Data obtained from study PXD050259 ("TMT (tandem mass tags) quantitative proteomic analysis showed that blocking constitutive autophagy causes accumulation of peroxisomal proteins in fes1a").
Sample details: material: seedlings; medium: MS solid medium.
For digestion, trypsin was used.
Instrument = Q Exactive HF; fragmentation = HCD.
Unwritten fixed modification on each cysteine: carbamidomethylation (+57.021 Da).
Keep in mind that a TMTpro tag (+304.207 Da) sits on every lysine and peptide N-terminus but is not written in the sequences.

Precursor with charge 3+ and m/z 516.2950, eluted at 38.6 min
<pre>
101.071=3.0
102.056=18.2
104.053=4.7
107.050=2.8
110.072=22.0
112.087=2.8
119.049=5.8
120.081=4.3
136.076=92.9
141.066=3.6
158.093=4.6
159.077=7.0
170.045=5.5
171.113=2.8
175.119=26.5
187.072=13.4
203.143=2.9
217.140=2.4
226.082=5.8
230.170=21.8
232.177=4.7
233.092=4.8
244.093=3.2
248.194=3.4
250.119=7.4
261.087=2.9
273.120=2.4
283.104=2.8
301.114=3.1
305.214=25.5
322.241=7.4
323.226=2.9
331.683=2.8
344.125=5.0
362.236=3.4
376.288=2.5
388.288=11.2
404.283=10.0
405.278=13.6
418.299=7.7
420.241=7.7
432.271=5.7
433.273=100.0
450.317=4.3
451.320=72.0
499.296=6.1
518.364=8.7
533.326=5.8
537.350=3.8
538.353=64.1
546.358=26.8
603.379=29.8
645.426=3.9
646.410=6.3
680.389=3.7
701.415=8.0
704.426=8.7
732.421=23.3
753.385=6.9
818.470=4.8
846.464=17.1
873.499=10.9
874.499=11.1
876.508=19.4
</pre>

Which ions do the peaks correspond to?
y1 451.32
y2 538.35
y3 701.42
b1 433.27
b2 546.36
b3 603.38
b4 732.42
b5 846.46
a1 405.28
a2 518.36
a4 704.43
a5 818.47
int(GE-CO) 159.08
int(IG) 171.11
int(GE) 187.07
int(EN-H2O) 226.08
int(EN) 244.09
int(GEN-H2O) 283.10
int(GEN) 301.11
imm. Q 101.07
imm. E 102.06
imm. Y 136.08
tag ion 305.21

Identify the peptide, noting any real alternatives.
QIGENYSK
Estimated confidence: near certain

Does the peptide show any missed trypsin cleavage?
None.